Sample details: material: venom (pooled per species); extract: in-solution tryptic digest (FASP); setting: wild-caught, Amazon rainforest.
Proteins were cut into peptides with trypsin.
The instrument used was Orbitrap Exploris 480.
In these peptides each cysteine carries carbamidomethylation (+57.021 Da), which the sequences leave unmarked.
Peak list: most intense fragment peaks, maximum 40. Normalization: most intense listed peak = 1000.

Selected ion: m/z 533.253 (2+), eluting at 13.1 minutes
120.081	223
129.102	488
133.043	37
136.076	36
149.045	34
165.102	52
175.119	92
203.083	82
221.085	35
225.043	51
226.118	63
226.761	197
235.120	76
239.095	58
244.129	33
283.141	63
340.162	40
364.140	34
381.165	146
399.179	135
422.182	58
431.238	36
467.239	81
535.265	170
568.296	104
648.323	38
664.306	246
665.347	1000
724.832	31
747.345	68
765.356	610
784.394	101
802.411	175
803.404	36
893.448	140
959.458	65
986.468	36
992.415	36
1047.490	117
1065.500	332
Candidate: GDKTEICSR
Posterior probability: 0.99
Lower-ranked matches: none close
Mods: only the fixed ones
Formula: C41H72N14O17S
Matched intensity: 33%
Cleavages seen: 6 of 8
Observed mass: 1064.491 Da
Residues the ladder does not order: G1-D2, C7-S8
Assignments: 175.119 is y1+; 422.182 is y3+; 535.265 is y4+; 664.306 is y5+; 765.356 is y6+; 893.448 is y7+; 747.345 is y6-H2O+; 283.141 is b3-H2O+; 1065.500 is parent+; 133.043 is Imm-C(cam)